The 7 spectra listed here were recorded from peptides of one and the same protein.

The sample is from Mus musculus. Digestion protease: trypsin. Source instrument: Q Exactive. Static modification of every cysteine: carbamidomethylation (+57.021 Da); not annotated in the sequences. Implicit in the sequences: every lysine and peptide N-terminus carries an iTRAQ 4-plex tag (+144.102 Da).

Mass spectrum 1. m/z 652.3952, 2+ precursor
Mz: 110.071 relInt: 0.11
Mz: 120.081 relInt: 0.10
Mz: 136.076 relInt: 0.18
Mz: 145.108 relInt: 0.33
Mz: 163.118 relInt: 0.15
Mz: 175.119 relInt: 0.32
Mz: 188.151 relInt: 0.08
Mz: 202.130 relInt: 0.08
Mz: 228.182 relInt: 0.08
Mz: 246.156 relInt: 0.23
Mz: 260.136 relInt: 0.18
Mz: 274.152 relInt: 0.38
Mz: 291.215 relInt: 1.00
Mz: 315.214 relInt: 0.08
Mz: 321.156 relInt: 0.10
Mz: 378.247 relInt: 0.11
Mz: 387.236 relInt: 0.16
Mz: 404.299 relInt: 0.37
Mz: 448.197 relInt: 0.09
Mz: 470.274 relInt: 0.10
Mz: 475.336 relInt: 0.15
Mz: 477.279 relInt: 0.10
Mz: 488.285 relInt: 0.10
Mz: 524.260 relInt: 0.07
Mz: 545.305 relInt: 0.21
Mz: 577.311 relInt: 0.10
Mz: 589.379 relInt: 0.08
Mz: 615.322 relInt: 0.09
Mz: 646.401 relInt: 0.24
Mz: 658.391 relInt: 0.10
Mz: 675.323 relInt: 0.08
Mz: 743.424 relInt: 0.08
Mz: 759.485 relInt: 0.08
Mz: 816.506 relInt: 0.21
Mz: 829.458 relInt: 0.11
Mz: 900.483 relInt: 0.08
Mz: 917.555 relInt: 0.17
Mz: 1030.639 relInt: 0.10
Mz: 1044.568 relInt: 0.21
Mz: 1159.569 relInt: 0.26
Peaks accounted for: y1 at 291.215, y2 at 404.299, y3 at 475.336, y4 at 589.379, y5 at 646.401, y6 at 759.485, y7 at 816.506, y8 at 917.555, y9 at 1030.639, b1 at 274.152, b2 at 387.236, b3 at 488.285, b4 at 545.305, b5 at 658.391, b7 at 829.458, b8 at 900.483, b3-H2O at 470.274, a1 at 246.156, cleaved tag at 145.108
Sequences that fit:
  ELTGLGNALK (prob. 0.99)

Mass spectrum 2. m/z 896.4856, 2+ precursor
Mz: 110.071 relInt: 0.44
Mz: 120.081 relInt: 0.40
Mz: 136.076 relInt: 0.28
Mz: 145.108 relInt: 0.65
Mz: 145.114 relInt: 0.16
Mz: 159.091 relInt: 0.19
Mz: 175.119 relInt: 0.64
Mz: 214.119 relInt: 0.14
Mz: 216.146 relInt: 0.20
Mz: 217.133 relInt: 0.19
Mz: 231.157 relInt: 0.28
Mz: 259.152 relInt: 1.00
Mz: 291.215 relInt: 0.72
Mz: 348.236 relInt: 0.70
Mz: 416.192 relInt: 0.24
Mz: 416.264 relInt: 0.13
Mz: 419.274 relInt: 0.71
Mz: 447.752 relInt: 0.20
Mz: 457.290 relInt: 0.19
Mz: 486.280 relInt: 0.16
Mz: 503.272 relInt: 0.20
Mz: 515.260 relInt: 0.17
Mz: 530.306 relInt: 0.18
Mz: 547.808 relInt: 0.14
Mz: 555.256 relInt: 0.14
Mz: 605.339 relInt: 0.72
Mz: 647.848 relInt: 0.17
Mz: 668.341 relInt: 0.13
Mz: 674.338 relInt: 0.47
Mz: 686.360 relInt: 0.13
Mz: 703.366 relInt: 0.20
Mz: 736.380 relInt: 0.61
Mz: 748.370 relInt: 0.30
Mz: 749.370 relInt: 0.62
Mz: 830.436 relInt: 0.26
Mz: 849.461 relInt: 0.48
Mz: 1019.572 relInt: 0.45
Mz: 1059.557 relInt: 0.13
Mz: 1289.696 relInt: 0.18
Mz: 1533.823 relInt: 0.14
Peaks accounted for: y1 at 291.215, y2 at 348.236, y3 at 419.274, y5 at 605.339, y6 at 736.380, y7 at 849.461, y9 at 1019.572, y12 at 1289.696, y14 at 1533.823, b1 at 259.152, b3 at 503.272, b5 at 674.338, b7 at 830.436, y4-H2O at 530.306, a1 at 231.157, int. NV at 214.119, int. PFGN at 416.192, int. PFGNV at 515.260, Imm-F at 120.081, cleaved tag at 145.108
Sequences that fit:
  NPFGNVGLLMGEAGK (prob. 0.99)

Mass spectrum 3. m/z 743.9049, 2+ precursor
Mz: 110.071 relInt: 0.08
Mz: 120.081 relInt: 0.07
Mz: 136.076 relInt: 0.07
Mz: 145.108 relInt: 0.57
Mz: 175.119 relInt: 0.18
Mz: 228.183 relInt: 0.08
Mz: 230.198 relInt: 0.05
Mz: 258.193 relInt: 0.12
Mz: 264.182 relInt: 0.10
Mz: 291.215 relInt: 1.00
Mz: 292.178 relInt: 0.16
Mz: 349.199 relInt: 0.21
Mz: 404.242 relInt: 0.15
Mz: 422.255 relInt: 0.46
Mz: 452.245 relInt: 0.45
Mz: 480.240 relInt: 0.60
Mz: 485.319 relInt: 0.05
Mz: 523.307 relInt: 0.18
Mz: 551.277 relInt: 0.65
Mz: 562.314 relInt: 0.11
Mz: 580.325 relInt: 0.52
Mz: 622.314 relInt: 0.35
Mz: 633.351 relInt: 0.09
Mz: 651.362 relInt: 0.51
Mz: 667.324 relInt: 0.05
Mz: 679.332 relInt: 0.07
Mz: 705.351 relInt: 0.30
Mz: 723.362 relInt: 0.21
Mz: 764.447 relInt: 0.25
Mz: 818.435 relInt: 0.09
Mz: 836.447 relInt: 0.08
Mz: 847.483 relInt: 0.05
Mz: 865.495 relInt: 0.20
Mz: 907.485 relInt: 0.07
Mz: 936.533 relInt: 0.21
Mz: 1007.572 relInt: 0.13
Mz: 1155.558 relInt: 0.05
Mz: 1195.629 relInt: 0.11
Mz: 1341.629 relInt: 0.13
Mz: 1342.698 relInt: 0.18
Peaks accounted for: y1 at 291.215, y2 at 422.255, y3 at 523.307, y4 at 580.325, y5 at 651.362, y6 at 764.447, y7 at 865.495, y8 at 936.533, y9 at 1007.572, y11 at 1195.629, b1 at 292.178, b2 at 349.199, b3 at 480.240, b4 at 551.277, b5 at 622.314, b6 at 723.362, b7 at 836.447, b8 at 907.485, y2-H2O at 404.242, y4-H2O at 562.314, y5-H2O at 633.351, y7-H2O at 847.483, b6-H2O at 705.351, b7-H2O at 818.435, a1 at 264.182, a3 at 452.245, Imm-F at 120.081, cleaved tag at 145.108
Sequences that fit:
  FGMAATLAGTMK (prob. 0.99)

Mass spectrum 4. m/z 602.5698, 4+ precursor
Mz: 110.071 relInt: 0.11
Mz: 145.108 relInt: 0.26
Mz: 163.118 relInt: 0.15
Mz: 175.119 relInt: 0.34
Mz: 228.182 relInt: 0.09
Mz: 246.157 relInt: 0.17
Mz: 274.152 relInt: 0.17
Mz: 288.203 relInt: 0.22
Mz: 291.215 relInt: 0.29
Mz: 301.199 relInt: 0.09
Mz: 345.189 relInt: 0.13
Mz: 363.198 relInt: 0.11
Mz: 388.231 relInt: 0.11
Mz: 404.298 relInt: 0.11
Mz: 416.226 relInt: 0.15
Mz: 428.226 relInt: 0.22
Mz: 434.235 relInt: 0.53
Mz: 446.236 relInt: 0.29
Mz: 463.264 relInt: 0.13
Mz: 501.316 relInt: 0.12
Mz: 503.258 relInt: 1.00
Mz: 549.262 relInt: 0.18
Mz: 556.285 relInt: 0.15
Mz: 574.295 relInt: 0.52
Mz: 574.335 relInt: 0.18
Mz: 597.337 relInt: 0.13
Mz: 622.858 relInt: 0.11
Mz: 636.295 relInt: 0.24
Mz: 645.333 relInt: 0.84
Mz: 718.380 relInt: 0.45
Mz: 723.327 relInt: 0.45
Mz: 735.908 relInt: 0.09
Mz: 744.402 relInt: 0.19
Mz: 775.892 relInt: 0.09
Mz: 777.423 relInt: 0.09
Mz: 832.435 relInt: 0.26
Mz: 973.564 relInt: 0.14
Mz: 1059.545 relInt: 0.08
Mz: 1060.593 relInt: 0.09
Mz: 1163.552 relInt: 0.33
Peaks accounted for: y1 at 175.119, y3 at 363.198, y4 at 434.235, y5 at 549.262, y6 at 636.295, y7 at 723.327, y11 at 1163.552, y12^2 at 718.380, y13^2 at 775.892, y14^2 at 832.435, b1 at 274.152, b2 at 345.189, b3 at 446.236, b4 at 574.295, b5 at 645.333, b6 at 744.402, b9^2 at 622.858, b11^2 at 735.908, y4-H2O at 416.226, b3-H2O at 428.226, b4-H2O at 556.285, b12-H2O^2 at 777.423, a1 at 246.157, int. DK at 388.231, int. LDK at 501.316, cleaved tag at 145.108
Sequences that fit:
  EATQAVLDKPETLSSDASTR (prob. 0.99)

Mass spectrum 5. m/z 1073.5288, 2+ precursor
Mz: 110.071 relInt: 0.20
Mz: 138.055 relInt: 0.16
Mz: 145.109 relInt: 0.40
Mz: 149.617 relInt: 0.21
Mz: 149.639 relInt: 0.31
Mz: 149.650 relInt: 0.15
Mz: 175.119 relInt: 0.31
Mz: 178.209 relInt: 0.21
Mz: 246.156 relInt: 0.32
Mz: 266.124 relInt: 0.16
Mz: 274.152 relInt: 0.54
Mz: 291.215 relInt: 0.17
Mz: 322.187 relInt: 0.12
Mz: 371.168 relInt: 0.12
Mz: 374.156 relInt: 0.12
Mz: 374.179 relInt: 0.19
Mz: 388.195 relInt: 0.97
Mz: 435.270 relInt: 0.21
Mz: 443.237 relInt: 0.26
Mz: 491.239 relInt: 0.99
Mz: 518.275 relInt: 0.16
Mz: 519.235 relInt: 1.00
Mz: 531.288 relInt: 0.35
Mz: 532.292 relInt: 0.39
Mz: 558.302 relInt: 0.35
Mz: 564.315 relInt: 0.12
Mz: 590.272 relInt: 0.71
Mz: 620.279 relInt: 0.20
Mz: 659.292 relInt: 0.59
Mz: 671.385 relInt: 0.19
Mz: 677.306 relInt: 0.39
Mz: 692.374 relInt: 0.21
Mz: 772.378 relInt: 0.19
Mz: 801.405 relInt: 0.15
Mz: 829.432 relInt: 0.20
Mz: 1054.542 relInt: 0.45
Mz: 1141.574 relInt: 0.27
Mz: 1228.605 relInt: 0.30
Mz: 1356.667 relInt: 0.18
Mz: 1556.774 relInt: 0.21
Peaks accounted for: y1 at 175.119, y2 at 322.187, y3 at 435.270, y4 at 564.315, y5 at 692.374, y6 at 829.432, y8 at 1054.542, y9 at 1141.574, y10 at 1228.605, y11 at 1356.667, y13 at 1556.774, b1 at 274.152, b2 at 388.195, b3 at 519.235, b4 at 590.272, b5 at 677.306, b2-NH3 at 371.168, b5-H2O at 659.292, b6-H2O at 772.378, a1 at 246.156, a3 at 491.239, int. QH at 266.124, int. PQHQE at 620.279, Imm-H at 110.071, cleaved tag at 145.109
Sequences that fit:
  ENMASLQSSPQHQELFR (prob. 0.99)

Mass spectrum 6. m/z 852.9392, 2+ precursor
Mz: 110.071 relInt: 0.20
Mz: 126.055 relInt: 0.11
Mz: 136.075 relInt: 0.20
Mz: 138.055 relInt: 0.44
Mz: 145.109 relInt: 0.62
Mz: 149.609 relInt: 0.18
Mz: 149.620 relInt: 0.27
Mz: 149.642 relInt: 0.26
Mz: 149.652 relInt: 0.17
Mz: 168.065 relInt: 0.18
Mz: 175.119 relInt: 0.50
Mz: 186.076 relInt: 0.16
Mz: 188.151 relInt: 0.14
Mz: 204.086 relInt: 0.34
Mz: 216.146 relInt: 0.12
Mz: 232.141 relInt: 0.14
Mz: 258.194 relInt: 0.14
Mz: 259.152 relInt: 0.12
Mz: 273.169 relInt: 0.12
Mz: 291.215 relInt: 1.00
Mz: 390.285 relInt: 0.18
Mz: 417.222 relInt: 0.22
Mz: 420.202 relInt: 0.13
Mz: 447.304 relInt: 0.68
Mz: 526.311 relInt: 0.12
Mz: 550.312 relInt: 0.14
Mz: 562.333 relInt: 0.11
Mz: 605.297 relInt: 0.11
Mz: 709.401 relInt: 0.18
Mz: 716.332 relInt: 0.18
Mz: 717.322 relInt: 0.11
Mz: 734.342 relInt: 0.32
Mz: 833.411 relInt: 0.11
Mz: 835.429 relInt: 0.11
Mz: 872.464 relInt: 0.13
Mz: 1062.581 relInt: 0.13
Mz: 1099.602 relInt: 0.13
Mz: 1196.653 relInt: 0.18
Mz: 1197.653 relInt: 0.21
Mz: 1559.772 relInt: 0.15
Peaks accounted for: y1 at 291.215, y2 at 390.285, y3 at 447.304, y4 at 562.333, y5 at 709.401, y6 at 872.464, b1 at 216.146, b3 at 417.222, b5 at 605.297, b6 at 734.342, b7 at 833.411, b6-H2O at 716.332, b6-NH3 at 717.322, a1 at 188.151, Imm-Y at 136.075, cleaved tag at 145.109
Sequences that fit:
  ASNTSEVYFDGVK (prob. 0.99)

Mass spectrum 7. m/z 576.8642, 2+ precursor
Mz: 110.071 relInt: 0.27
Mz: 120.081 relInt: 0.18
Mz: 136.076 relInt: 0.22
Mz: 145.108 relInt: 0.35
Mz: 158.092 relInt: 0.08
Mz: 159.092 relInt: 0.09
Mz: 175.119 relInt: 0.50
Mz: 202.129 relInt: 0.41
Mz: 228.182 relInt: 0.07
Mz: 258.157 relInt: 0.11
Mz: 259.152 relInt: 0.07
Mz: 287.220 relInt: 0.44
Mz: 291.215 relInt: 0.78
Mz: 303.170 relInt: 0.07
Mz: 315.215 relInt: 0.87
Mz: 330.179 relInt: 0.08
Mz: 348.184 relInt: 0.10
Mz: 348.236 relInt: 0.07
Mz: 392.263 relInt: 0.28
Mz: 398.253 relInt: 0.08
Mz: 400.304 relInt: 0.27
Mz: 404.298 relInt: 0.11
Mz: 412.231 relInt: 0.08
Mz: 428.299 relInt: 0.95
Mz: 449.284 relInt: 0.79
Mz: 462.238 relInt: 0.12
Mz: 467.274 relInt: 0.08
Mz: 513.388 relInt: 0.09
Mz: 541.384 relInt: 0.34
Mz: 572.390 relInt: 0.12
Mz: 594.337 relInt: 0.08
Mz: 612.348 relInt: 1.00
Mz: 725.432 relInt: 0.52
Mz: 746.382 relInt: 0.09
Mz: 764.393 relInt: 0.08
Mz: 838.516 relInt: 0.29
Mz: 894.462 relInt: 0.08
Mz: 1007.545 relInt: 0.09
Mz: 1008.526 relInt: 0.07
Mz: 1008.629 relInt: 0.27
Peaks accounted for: y1 at 291.215, y2 at 392.263, y3 at 449.284, y4 at 612.348, y5 at 725.432, y6 at 838.516, b1 at 202.129, b2 at 315.215, b3 at 428.299, b4 at 541.384, y4-H2O at 594.337, a2 at 287.220, a3 at 400.304, a4 at 513.388, Imm-Y at 136.076, cleaved tag at 145.108
Sequences that fit:
  GILLYGTK (prob. 0.99)

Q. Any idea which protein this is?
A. Very long-chain specific acyl-CoA dehydrogenase, mitochondrial (Acadvl, P50544).

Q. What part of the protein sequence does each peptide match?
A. EATQAVLDKPETLSSDASTR (44-63), GILLYGTK (189-196), ASNTSEVYFDGVK (305-317), FGMAATLAGTMK (343-354), ELTGLGNALK (484-493), NPFGNVGLLMGEAGK (494-508), ENMASLQSSPQHQELFR (617-633).

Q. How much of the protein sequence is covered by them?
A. The protein has 656 residues and they cover 95 of them (14%).